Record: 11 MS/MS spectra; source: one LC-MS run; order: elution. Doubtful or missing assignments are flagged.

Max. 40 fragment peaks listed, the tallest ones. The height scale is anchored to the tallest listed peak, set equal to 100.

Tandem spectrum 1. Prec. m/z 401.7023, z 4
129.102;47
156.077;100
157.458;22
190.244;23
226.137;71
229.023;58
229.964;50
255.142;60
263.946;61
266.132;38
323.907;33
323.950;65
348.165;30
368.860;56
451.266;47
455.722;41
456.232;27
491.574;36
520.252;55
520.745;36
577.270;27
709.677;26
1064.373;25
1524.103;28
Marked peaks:
m/z 156.077: y1
m/z 226.137: y4++
m/z 255.142: y2
m/z 451.266: y4
m/z 520.252: b9++
m/z 577.270: b10++
Candidate: KSHGRTQDENPVVH
Confidence: 90%
Could also be: -
Measured neutral mass: 1602.780 Da

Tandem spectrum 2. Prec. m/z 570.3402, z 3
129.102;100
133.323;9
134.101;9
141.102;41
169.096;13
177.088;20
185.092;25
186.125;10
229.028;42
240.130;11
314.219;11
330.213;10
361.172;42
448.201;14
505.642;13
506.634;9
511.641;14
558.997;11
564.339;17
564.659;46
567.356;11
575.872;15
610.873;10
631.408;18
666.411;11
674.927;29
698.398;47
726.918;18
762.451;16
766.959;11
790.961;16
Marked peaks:
m/z 177.088: y2
m/z 185.092: SP internal
m/z 314.219: b2
m/z 361.172: y4
m/z 448.201: y5
m/z 564.339: parent-H2O+++
m/z 564.659: parent-NH3+++
m/z 567.356: b10++
m/z 631.408: b11++
m/z 666.411: b12-NH3++
m/z 674.927: b12++
m/z 698.398: y14++
m/z 766.959: b14++
m/z 790.961: y15++
Candidate: KK(cam)VAVVRTPPKSPSSA
Confidence: 25%
Could also be: (cam)-KKVAVVRTPPKSPSSA (confidence 5%)
The site of the modification is ambiguous.
Measured neutral mass: 1707.999 Da

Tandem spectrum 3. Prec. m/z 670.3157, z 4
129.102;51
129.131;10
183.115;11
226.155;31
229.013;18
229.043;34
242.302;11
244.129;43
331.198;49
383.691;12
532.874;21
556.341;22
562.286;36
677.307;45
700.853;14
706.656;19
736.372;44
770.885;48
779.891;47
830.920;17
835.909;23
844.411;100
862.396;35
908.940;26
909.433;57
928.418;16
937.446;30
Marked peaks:
m/z 226.155: PK internal
m/z 244.129: y5-H2O++
m/z 331.198: y3
m/z 562.286: y6
m/z 677.307: y7
m/z 700.853: b12++
m/z 736.372: b13++
m/z 770.885: b14-H2O++
m/z 779.891: b14++
m/z 835.909: b15-NH3++
m/z 844.411: b15++
m/z 862.396: y9
m/z 908.940: b16++
m/z 937.446: b17++
Candidate: KTRWLNSGRGDEASEEGQN(deam)GSSPKS
Confidence: 90%
Could also be: -
Measured neutral mass: 2677.234 Da

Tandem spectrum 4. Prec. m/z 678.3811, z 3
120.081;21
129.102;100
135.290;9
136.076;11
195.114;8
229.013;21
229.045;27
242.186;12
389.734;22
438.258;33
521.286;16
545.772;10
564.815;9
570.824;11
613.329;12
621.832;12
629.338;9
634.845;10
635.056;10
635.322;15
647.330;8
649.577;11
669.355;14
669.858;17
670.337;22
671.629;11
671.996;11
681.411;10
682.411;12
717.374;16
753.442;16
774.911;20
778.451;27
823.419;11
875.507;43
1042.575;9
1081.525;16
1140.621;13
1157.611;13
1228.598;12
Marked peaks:
m/z 120.081: immonium F
m/z 242.186: b2
m/z 389.734: y7++
m/z 438.258: y8++
m/z 681.411: y6
m/z 682.411: b6
m/z 717.374: y13-H2O++
m/z 753.442: b7
m/z 774.911: y14++
m/z 778.451: y7
m/z 875.507: y8
m/z 1157.611: b10
Candidate: KILEPTAFQEPPPKPSRP with an M+1 precursor
Confidence: 90%
Could also be: -
Measured neutral mass: 2032.121 Da (M+1 peak)

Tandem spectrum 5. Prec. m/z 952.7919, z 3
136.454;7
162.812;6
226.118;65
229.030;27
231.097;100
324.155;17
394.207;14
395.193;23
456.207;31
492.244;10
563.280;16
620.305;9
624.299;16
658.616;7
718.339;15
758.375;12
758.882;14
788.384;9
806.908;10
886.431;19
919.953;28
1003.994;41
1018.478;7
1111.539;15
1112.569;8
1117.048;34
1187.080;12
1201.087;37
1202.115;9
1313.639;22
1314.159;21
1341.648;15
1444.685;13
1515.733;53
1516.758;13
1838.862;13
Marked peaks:
m/z 226.118: PQ internal
m/z 231.097: y2
m/z 324.155: PPE internal
m/z 394.207: PAPQ internal
m/z 395.193: APPE internal
m/z 456.207: y4
m/z 492.244: PPEPA internal
m/z 563.280: PAPEPA internal
m/z 620.305: PEPAPQ internal
m/z 624.299: y6
m/z 758.375: b15++
m/z 758.882: b15++ M+1
m/z 806.908: b16++
m/z 919.953: b18++
m/z 1003.994: b20++
m/z 1018.478: y10
m/z 1117.048: b22++
m/z 1201.087: b24++
m/z 1313.639: b26++
m/z 1341.648: y13
m/z 1444.685: b14
m/z 1515.733: b15
m/z 1838.862: b18
Candidate: KEATADQGSRLESAAPPEPAPEPAPQPD
Confidence: 90%
Could also be: -
Measured neutral mass: 2855.354 Da

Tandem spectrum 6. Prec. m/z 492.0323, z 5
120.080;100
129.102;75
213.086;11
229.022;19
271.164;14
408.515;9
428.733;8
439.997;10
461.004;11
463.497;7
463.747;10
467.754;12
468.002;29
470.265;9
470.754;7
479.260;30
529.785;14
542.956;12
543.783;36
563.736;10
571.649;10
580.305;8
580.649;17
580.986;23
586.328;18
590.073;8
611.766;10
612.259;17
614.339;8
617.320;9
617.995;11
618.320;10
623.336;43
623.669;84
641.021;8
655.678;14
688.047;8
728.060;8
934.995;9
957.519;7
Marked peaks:
m/z 120.080: immonium F
m/z 408.515: y11+++
m/z 470.265: b8-H2O++
m/z 470.754: b8-NH3++
m/z 479.260: b8++
m/z 543.783: b9++
m/z 563.736: y10++
m/z 612.259: y11++
m/z 617.320: b10++
m/z 957.519: b8
Candidate: KLRFPAEDEFPDLSAHN(deam)NHM(ox)A
Confidence: 25%
Could also be: KLRFPAEDEFPDLSAHNN(deam)HM(ox)A (confidence 25%)
The site of the modification is ambiguous.
Measured neutral mass: 2455.125 Da

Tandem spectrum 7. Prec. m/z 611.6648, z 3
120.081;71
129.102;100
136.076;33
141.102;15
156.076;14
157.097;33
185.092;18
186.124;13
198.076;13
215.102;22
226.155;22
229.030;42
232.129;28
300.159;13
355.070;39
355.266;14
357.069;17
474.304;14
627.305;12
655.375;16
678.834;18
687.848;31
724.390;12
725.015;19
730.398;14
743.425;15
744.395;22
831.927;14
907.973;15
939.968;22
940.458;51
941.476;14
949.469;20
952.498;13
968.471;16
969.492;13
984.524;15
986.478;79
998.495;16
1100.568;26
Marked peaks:
m/z 136.076: immonium Y
m/z 215.102: y2-NH3
m/z 226.155: b4-H2O++
m/z 232.129: y2
m/z 355.266: b3
m/z 655.375: b6
m/z 687.848: b12++
m/z 744.395: b13++
m/z 968.471: b9-H2O
m/z 986.478: b9
Candidate: KIINADSEDPKYIINV with an M+1 precursor
Confidence: 90%
Could also be: -
Measured neutral mass: 1831.973 Da (M+1 peak)

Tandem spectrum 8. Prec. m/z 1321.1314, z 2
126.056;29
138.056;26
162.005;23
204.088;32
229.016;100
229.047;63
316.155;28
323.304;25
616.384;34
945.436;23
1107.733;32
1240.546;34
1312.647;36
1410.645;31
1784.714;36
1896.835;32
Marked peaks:
m/z 616.384: b5
m/z 1240.546: y10
m/z 1410.645: y12
m/z 1896.835: y16
Candidate: KIFNIQLEDEGIYEC(cam)EAENIRG with an M+1 precursor
Confidence: 60%
Could also be: -
Measured neutral mass: 2640.248 Da (M+1 peak)

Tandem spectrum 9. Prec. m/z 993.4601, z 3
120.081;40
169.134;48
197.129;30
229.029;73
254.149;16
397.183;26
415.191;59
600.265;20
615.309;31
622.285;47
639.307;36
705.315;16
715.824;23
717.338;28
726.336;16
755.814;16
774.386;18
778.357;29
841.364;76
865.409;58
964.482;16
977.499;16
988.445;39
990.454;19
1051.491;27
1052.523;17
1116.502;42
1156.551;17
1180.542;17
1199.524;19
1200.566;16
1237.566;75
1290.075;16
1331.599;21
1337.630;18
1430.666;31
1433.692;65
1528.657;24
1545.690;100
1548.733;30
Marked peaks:
m/z 120.081: immonium F
m/z 169.134: PV-CO internal
m/z 197.129: PV internal
m/z 254.149: PVG internal
m/z 397.183: b4
m/z 415.191: y4
m/z 600.265: b11-H2O++
m/z 615.309: y6
m/z 622.285: b6-NH3
m/z 639.307: b6
m/z 715.824: b13++
m/z 717.338: y14++
m/z 726.336: b7
m/z 841.364: b8
m/z 865.409: y8
m/z 964.482: y9
m/z 988.445: b9
m/z 1051.491: y10
m/z 1116.502: b10
m/z 1180.542: y11
m/z 1199.524: b11-H2O
m/z 1237.566: y12
m/z 1331.599: b12
m/z 1430.666: b13
m/z 1433.692: y14
m/z 1528.657: b14-NH3
m/z 1545.690: b14
m/z 1548.733: y15
Candidate: KN(-nh3)GNELSDFQTNVDPVGESVSYSIHSTA
Confidence: 35%
Could also be: KNGN(-nh3)ELSDFQTNVDPVGESVSYSIHSTA (confidence 35%)
The site of the modification is ambiguous.
Measured neutral mass: 2977.358 Da

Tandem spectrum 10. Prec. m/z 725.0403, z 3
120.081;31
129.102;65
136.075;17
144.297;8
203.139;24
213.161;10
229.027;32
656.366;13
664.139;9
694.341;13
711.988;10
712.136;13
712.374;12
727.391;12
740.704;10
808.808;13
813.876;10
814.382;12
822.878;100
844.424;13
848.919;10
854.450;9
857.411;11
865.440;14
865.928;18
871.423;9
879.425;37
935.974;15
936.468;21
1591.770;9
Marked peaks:
m/z 203.139: y2
m/z 656.366: b6
m/z 727.391: b7
m/z 813.876: b15-H2O++
m/z 814.382: b15-NH3++
m/z 822.878: b15++
m/z 879.425: b16++
m/z 935.974: b17++
m/z 936.468: b17++ M+1
Candidate: KLDAEVAKWDDSGNDIIVLA with an M+1 precursor
Confidence: 90%
Could also be: -
Measured neutral mass: 2172.099 Da (M+1 peak)

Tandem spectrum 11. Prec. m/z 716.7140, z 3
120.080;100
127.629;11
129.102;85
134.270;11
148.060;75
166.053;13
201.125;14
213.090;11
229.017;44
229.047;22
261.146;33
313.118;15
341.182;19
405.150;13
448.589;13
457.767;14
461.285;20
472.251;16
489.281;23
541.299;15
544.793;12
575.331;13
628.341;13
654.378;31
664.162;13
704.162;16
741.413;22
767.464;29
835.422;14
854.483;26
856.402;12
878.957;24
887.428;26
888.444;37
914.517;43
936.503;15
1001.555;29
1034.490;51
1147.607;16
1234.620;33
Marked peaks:
m/z 120.080: immonium F
m/z 148.060: y1
m/z 201.125: LS internal
m/z 261.146: y2
m/z 341.182: PDK internal
m/z 457.767: y8++
m/z 461.285: a4
m/z 472.251: b4-NH3
m/z 489.281: b4
m/z 541.299: PDKLS internal
m/z 835.422: b15-H2O++
m/z 878.957: b16-H2O++
m/z 887.428: b8
m/z 914.517: y8
m/z 1001.555: y9
m/z 1034.490: b9
m/z 1234.620: b11
Candidate: KVNFPEN(deam)GFLSPDKLSLLE
Confidence: 85%
Could also be: -
Measured neutral mass: 2147.120 Da

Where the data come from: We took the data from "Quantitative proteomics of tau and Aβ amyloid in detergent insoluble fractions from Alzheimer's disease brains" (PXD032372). Sample from Homo sapiens. Sample details: material: frontal cortex; clinical group: Alzheimer's disease. For digestion, Lys-N was used. Peptides were fragmented with HCD and the spectra were recorded on Orbitrap Eclipse.